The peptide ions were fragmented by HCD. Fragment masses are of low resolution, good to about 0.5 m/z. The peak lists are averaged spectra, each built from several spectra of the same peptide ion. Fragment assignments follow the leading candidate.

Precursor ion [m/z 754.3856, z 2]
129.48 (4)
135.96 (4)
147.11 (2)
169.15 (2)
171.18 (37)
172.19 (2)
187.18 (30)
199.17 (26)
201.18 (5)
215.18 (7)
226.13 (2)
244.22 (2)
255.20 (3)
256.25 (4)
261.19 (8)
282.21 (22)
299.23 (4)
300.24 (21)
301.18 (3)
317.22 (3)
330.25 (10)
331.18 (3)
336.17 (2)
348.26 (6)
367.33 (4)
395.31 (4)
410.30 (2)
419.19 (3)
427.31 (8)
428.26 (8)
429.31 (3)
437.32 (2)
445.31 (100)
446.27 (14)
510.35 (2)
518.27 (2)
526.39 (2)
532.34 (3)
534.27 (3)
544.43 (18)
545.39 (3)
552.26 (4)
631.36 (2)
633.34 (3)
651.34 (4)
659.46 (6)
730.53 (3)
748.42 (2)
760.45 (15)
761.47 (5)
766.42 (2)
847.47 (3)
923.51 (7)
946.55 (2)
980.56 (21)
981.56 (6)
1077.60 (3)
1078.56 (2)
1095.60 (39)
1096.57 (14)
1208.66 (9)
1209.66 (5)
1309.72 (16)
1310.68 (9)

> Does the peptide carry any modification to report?
None.

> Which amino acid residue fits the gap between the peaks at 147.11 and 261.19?
The gap equals 114.08 and corresponds to asparagine (N), which has a residue mass of 114.04.

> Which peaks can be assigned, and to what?
y1 147.11
y2 261.19
y3 348.26
y4 445.31
y5 544.43
y6 659.46
y7 760.45
y8 923.51
y9 980.56
y10 1095.60
y11 1208.66
y12 1309.72
b2 199.17
b3 300.24
b7 748.42
y2-NH3 244.22
y3-H2O 330.25
y4-H2O 427.31
y5-H2O 526.39
y10-H2O 1077.60
b3-H2O 282.21
b4-H2O 395.31
b5-H2O 510.35
b7-H2O 730.53
b9-H2O 946.55
a2 171.18
y4+i 446.27
y5+i 545.39
y7+i 761.47
y9+i 981.56
y10+i 1096.57
y11+i 1209.66
y12+i 1310.68

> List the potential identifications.
VVTIDGYTDVPSNK
Confidence in the match: confident, 99%
Other possibilities: nothing close

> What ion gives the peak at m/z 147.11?
The ion y1 accounts for m/z 147.11: the last residue (K), charge 1+.

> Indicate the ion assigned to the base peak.
Ion: y4. m/z: 445.31. Corresponds to the last 4 residues (PSNK), charge 1+.